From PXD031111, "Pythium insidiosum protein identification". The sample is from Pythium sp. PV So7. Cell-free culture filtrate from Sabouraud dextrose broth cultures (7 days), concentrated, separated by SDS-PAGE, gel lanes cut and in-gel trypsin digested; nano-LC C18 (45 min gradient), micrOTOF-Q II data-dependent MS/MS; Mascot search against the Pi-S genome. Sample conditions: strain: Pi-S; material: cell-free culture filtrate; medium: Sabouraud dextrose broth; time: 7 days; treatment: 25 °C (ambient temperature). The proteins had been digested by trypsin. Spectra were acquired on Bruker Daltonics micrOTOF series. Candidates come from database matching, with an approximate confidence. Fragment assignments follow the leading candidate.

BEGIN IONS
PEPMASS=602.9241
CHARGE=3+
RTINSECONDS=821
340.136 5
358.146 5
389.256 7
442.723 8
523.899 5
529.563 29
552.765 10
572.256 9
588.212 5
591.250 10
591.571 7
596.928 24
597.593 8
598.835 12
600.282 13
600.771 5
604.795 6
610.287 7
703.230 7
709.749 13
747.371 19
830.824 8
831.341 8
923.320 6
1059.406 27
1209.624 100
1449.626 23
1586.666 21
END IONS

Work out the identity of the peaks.
389.26 -> y4+, 747.37 -> y7+, 442.72 -> y8++, 552.77 -> y10++, 610.29 -> y11++, 1449.63 -> y13+, 1586.67 -> y14+, 529.56 -> y14+++, 358.15 -> b3+, 588.21 -> b5+, 703.23 -> b6+, 923.32 -> b8+, 709.75 -> b12++, 830.82 -> b15++, 340.14 -> b3-H2O+, 596.93 -> parent-H2O+++

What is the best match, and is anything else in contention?
#1 GYHDDN(deam)GYHGWDGGKK (confidence 0.99)